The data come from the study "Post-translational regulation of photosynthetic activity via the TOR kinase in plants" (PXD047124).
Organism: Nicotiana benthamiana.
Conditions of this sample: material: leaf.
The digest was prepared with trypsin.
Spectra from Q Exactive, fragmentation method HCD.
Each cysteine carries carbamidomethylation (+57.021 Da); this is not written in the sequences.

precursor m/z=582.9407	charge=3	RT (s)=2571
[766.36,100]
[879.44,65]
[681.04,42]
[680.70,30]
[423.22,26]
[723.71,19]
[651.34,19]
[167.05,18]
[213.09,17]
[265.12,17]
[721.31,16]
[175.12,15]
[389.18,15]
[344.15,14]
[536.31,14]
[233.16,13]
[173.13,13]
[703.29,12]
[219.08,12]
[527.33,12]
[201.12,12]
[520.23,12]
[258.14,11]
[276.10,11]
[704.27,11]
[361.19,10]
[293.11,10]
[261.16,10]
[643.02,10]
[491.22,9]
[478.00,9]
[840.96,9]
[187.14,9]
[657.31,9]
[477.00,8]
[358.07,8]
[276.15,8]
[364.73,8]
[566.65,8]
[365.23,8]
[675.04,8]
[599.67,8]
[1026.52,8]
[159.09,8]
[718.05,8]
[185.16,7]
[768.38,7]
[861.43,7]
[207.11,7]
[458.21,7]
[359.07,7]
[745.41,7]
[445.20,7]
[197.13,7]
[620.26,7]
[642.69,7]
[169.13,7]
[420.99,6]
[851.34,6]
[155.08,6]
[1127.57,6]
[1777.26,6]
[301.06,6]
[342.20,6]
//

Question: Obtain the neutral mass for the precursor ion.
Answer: 1745.800 Da, obtained as 3 × (m/z − 1.00728).

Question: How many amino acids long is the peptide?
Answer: A total of 15 residues.

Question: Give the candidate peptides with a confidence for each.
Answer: AM[+15.9949]GIMNSFIN[+0.9840]DIFEK
Chance of being right: 99%
Other contenders: nothing close

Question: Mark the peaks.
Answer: 276.15 -> y2 | 423.22 -> y3 | 536.31 -> y4 | 651.34 -> y5 | 766.36 -> y6 | 879.44 -> y7 | 1026.52 -> y8 | 219.08 -> b2 | 276.10 -> b3 | 389.18 -> b4 | 520.23 -> b5 | 721.31 -> b7 | 258.14 -> y2-H2O | 861.43 -> y7-H2O | 155.08 -> b2-CH4SO | 657.31 -> b7-CH4SO | 703.29 -> b7-H2O | 704.27 -> b7-NH3 | 851.34 -> b8-NH3 | 361.19 -> a4 | 233.16 -> FI-CO internal | 261.16 -> FI internal | 344.15 -> IN[+0.9840]D internal | 491.22 -> FIN[+0.9840]D internal

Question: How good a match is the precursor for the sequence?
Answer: Theoretical m/z 582.9408; mass error -0.1 ppm.

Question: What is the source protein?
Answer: Histone H2B (HIS2B, P93354, Nicotiana tabacum), residues 80 to 94 (other genes whose proteins hold it: 23).

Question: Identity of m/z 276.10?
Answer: Peak at m/z 276.10, assigned b3: the first 3 residues (AMG), charge 1+.